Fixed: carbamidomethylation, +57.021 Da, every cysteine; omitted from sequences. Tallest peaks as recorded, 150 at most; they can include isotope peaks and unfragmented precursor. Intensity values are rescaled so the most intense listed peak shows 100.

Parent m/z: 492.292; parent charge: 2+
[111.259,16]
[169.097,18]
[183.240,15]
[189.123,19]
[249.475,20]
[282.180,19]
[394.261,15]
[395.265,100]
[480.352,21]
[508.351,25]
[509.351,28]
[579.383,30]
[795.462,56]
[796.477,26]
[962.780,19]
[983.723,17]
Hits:
#1 APILIATDVA, probability 99%
Modified residues: none
Molecular formula: C45H78N10O14
Backbone bonds with an ion: 6 of 9
Termini: one end was not made by the enzyme
Order not fixed by the main ion series: A1-P2, T7-D8, V9-A10
Ion assignments: 189.123 = y2; 169.097 = b2; 282.180 = b3; 395.265 = b4; 508.351 = b5; 579.383 = b6; 795.462 = b8; 480.352 = a5

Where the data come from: In terms of species, the sample is from Homo sapiens. The study asks how the ubiquitin ligase adaptor SPOP modifies ZMYND8 in clear cell renal cell carcinoma and drives mTOR inhibitor resistance. For this dataset, tagged ZMYND8 was co-expressed with ubiquitin and SPOP in 293T cells and immunopurified (anti-HA or anti-Flag) to map ubiquitination sites. The sample: strain: HEK293T; material: cell lysate immunoprecipitate; genotype: overexpression of tagged ZMYND8, ubiquitin and SPOP. Enzymatic digestion was performed using trypsin. Instrument of acquisition: LTQ Orbitrap Elite. Peaks come from MaxQuant's processed lists, in which most multiply charged fragments are given as 1+.